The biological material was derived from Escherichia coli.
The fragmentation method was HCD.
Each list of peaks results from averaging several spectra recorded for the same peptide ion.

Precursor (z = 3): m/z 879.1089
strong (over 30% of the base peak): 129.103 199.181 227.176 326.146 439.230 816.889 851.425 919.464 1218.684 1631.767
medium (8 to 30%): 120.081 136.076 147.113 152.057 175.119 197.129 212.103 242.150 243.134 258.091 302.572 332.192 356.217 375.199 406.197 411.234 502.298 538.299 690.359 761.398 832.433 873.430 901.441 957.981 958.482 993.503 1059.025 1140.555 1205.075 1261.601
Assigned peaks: 129.10 = y1-H2O, 136.08 = imm. Y, 147.11 = y1, 199.18 = a2, 227.18 = b2, 242.15 = internal ALG, 243.13 = internal LE, 258.09 = internal PC(+57.02), 332.19 = y3, 356.22 = b3, 406.20 = internal LEY, 502.30 = y5, 901.44 = y17++, 957.98 = y18++, 958.48 = y18++ isotope, 993.50 = y19++, 1059.03 = y20++, 1140.56 = y21++, 1205.08 = y22++, 1631.77 = y15
Call: ILEYMALGLPC(+57.02)ITSSIGYEGINAK with a sodium ion in place of a proton (+21.982 Da); the site is not settled [firm]